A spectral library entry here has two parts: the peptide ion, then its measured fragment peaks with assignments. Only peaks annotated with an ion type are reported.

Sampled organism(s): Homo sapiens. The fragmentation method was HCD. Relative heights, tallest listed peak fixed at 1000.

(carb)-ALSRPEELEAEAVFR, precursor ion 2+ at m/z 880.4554
120.081;69 [immonium F] 158.093;63 [y1-NH3+] 175.119;372 [y1+] 201.087;63 [int. EA] 227.103;53 [int. PE] 228.135;110 [b2+] 305.161;206 [y2-NH3+] 322.188;91 [y2+] 356.146;82 [int. PEE] 454.242;57 [b4-NH3+]
471.268;222 [b4+] 492.293;293 [y4+] 645.324;69 [y11++] 692.374;202 [y6+] 697.363;77 [b6+] 714.861;67 [y12-NH3++] 821.416;85 [y7+] 826.407;93 [b7+] 871.450;66 [prec-H2O++] 871.941;1000 [prec-NH3++]
934.499;149 [y8+] 939.493;51 [b8+] 1063.544;145 [y9+] 1068.533;94 [b9+] 1139.572;52 [b10+] 1251.586;50 [b11-NH3+] 1268.614;126 [b11+] 1289.639;757 [y11+] 1339.651;115 [b12+] 1438.717;51 [b13+]
1515.759;59 [y13-NH3+]
P(correct): 99%

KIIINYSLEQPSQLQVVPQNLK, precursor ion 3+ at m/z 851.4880
228.135;127 [int. IN] 242.150;72 [int. QL] 295.140;110 [int. QPS-H2O] 313.150;177 [int. QPS] 341.220;70 [int. IIN] 374.241;69 [y3+] 468.353;76 [b4+] 554.294;91 [int. PSQLQ] 599.352;1000 [y5+] 653.361;72 [int. PSQLQV]
675.893;195 [y12++] 698.421;416 [y6+] 745.457;82 [b6+] 797.489;323 [y7+] 814.461;131 [b14++] 832.486;82 [b7+] 908.517;118 [y8-NH3+] 925.545;339 [y8+] 945.568;100 [b8+] 1038.637;191 [y9+]
1074.628;164 [b9+] 1185.648;68 [b10-NH3+] 1202.676;530 [b10+] 1350.771;132 [y12+] 1368.750;93 [b12-H2O+] 1514.831;78 [b13+]
P(correct): 99%